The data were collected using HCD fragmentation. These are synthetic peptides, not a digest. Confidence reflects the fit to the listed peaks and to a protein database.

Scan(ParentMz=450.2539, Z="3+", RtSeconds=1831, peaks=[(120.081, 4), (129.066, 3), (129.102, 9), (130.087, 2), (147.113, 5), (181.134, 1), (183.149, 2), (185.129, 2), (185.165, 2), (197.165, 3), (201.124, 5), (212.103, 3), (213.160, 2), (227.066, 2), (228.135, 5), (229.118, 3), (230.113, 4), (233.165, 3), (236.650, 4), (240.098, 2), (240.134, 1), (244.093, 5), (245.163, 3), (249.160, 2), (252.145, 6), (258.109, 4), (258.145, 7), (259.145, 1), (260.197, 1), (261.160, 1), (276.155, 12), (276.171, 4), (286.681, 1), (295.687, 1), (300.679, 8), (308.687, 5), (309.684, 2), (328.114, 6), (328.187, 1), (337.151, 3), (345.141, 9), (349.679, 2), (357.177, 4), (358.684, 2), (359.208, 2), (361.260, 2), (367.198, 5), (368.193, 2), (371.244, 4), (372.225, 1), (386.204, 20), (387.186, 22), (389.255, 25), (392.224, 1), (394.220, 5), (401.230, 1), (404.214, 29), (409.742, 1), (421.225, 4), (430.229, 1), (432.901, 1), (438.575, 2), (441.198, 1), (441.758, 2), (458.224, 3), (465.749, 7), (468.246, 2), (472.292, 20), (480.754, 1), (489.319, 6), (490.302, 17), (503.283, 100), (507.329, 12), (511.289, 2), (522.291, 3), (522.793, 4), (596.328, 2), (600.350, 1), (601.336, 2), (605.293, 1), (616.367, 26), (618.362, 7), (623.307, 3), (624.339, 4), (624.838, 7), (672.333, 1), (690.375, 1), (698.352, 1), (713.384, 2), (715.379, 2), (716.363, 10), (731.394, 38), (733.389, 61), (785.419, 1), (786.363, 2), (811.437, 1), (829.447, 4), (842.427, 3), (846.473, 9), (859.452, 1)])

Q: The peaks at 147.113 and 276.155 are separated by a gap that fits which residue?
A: Gap 129.042: glutamate (E), residue mass 129.043.

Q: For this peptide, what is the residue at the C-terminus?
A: Residue: lysine (K).

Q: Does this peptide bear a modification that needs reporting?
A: Negative.

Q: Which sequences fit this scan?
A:
* KFITQDLVQEK, probability 99%

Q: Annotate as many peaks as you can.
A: F immonium at 120.081; y1-H2O at 129.102; y1-NH3 at 130.087; y1 at 147.113; int LV-CO at 185.165; int DL-CO at 201.124; int TQ-H2O at 212.103; int LV at 213.160; int VQ at 228.135; int DL at 229.118; int TQ at 230.113; int FI-CO at 233.165; b4-H2O++ at 236.650; int QE-H2O at 240.098; int QD at 244.093; y4++ at 252.145; int QE at 258.109; y2-H2O at 258.145; b2-NH3 at 259.145; int FI at 261.160; y2 at 276.155; b2 at 276.171; b5-H2O++ at 300.679; y5++ at 308.687; b5++ at 309.684; int DLV at 328.187; int TQD at 345.141; int QDL at 357.177; b6-NH3++ at 358.684; a3 at 361.260; b6++ at 367.198; b3-H2O at 371.244; b3-NH3 at 372.225; y3-H2O at 386.204; y3-NH3 at 387.186; b3 at 389.255; y3 at 404.214; y7-H2O++ at 421.225; y7++ at 430.229; int ITQD at 458.224; b4-H2O at 472.292; y8++ at 480.754; b4 at 490.302; y4 at 503.283; b5-H2O at 600.350; b5-NH3 at 601.336; y5 at 616.367; b5 at 618.362; y6-H2O at 713.384; b6-H2O at 715.379; b6-NH3 at 716.363; y6 at 731.394; b6 at 733.389; b7-NH3 at 829.447; y7-NH3 at 842.427; b7 at 846.473; y7 at 859.452